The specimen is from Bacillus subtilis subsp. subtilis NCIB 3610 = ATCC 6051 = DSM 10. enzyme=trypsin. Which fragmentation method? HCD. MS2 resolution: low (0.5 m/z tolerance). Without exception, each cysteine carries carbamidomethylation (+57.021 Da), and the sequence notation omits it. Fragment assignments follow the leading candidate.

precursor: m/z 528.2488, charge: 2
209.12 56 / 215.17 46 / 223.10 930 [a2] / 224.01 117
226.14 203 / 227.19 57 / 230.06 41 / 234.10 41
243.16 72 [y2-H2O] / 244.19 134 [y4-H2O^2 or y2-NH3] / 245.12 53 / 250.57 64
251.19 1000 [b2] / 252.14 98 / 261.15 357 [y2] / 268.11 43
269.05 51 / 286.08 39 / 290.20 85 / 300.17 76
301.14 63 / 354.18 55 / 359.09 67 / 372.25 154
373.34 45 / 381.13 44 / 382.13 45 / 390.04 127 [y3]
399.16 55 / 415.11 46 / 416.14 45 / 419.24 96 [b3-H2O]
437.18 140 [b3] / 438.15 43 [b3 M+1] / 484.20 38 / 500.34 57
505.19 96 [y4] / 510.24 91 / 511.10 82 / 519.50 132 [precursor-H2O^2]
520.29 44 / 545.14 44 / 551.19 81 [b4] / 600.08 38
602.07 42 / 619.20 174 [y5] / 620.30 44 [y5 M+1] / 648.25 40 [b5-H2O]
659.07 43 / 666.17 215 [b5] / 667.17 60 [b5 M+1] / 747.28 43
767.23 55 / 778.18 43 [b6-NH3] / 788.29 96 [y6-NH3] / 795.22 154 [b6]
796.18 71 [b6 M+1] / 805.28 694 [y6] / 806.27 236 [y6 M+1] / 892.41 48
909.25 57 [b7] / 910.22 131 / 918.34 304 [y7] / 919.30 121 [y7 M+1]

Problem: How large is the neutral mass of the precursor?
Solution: With 1.00728 as the proton mass, (m/z − 1.00728) × 2 = 1054.483 Da.

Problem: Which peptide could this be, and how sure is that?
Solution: HLWNDENK
Estimated probability: 0.99
Alternative assignments: n/a

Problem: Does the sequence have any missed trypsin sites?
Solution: Missed cleavages: none.

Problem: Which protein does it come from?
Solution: Membrane protein YneK (yneK, P45711), residues 57 to 64.